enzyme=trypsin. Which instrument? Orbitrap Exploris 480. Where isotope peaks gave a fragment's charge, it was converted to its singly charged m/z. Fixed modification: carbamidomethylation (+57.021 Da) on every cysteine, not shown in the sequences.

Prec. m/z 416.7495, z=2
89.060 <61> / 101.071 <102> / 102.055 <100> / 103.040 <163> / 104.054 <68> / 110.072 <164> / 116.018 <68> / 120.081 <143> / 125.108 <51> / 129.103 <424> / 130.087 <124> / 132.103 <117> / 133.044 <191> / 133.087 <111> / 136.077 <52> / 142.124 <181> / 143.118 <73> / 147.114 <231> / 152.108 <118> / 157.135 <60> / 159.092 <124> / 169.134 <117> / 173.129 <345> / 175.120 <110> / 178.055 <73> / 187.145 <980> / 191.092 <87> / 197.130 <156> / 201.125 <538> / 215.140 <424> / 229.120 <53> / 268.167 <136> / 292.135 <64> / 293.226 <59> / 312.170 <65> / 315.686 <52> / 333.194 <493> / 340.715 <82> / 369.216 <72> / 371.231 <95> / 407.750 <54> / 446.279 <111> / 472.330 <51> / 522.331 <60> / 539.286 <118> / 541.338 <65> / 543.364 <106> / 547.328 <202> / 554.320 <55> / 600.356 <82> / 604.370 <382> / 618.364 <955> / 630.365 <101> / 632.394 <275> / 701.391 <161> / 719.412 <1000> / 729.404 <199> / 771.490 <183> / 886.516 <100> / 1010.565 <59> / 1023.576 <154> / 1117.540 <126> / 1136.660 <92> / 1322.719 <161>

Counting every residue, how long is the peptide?
The peptide is 7 residues long.

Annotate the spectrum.
- y_1 +K, 147.114
- y_2 +W, 333.194
- y_3 +I, 446.279
- y_4 +T, 547.328
- y_5 +A, 618.364
- y_6 +T, 719.412
- b_2 +LT, 215.140
- y_1-H2O, 129.103
- y_1-NH3, 130.087
- y_5-H2O, 600.356
- b_2-H2O, 197.130
- b_3-H2O, 268.167
- b_4-H2O, 369.216
- a_2, 187.145
- parent-H2O(2+), 407.750
- Imm-W, 159.092

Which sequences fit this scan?
  LTATIWK (99%)

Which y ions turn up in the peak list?
y1, y2, y3, y4, y5 and y6.

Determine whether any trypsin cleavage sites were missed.
None.

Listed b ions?
b2.

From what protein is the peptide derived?
NF-kappa-B-repressing factor (NKRF, O15226), residues 177 to 183.